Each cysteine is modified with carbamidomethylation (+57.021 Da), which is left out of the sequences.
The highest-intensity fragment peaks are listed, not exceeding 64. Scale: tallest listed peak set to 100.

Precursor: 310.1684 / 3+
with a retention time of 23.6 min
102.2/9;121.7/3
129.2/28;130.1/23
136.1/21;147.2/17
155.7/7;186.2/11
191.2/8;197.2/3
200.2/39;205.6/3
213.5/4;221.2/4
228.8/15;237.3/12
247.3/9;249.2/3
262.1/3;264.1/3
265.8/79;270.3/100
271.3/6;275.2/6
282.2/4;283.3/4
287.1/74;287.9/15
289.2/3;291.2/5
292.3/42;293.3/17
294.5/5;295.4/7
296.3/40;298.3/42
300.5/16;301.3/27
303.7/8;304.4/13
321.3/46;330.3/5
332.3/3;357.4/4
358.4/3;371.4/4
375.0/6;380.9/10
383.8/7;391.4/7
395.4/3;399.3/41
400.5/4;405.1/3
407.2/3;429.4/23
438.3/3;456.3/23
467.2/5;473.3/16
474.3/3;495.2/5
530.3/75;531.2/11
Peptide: RLEGYYK
ID confidence: confident, 98%
Monoisotopic mass: 927.4814 Da
Error: +2.1 ppm
Intensity explained: 54%
Backbone bonds with an ion: 4 of 6
Observed mass: 927.483 Da
Order not fixed by the main ion series: R1-L2
Interpreted peaks:
y1 +K 147.2
y3 +YY 473.3
y3 2+ 237.3
y4 +G 530.3
y4 2+ 265.8
b2 +RL 270.3
b3 +E 399.3
b3 2+ 200.2
b4 +G 456.3
b4 2+ 228.8
y2-H2O 292.3
b5-H2O 2+ 301.3
a1 or y1-H2O 129.2
prec-H2O 3+ 304.4
immonium Y 136.1
b3 13C 400.5
y3 13C 474.3
y4 13C 531.2

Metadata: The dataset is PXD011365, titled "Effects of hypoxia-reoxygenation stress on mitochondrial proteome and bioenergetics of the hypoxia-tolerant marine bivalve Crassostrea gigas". Species: Magallana gigas. Sample conditions: material: gill mitochondria; extract: phosphoprotein-enriched mitochondrial proteins. The proteins underwent trypsin digestion. Fragmentation: CID. MS2 resolution: low (0.5 m/z tolerance).